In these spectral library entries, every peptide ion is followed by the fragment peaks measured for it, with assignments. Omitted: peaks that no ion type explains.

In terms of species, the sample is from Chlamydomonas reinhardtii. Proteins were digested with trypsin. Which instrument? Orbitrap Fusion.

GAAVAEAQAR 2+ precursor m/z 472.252
- 129.066 (9.8) b2
- 143.118 (14.6) internal AV-CO
- 171.113 (4.3) internal AV
- 175.119 (6.4) y1
- 200.103 (30.4) b3
- 271.140 (5.2) internal AQA
- 271.176 (10.3) a4
- 299.171 (7.7) b4
- 370.207 (4.1) b5
- 400.182 (5.0) internal AEAQ
- 445.251 (23.2) y4
- 463.248 (5.5) precursor-H2O²⁺
- 574.294 (31.4) y5
- 645.331 (100.0) y6
- 744.402 (17.5) y7
- 815.438 (12.5) y8
Confidence: 99%